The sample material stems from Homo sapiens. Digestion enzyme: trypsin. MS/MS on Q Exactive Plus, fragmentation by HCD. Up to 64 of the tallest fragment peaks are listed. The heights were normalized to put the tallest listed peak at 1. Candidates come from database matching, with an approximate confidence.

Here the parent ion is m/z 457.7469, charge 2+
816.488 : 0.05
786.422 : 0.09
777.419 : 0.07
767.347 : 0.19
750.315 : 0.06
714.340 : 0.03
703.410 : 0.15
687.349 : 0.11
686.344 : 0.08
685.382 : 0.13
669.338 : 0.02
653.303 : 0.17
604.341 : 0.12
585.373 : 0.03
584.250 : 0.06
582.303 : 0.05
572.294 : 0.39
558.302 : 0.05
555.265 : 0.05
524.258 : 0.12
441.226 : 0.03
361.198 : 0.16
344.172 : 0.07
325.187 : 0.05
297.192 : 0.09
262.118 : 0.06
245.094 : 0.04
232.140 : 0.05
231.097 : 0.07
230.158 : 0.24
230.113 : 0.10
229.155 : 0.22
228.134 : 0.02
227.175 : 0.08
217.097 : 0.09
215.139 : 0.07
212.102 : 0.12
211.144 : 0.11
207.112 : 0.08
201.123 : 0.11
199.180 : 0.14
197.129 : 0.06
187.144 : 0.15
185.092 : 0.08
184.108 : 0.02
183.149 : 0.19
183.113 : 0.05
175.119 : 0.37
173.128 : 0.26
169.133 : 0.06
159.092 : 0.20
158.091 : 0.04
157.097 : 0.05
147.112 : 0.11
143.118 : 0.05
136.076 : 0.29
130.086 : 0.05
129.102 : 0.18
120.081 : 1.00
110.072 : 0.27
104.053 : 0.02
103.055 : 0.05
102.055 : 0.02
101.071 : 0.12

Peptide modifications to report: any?
No, none.

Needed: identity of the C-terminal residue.
It is arginine (R).

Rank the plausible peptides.
GATLNPWR
ID confidence: firm, 99%

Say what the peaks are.
a2 = 101.071 | y1-NH3 = 158.091 | imm(W) = 159.092 | y1 = 175.119 | b3-H2O = 212.102 | b3 = 230.113 | b4-H2O = 325.187 | y2-NH3 = 344.172 | y2 = 361.198 | y3-NH3 = 441.226 | y4-NH3 = 555.265 | y4 = 572.294 | y5 = 685.382 | y6 = 786.422

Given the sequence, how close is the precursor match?
Calc. m/z 457.7458, error +2.5 ppm.

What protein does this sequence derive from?
NLR family member X1 (NLRX1, Q86UT6), residues 945 to 952.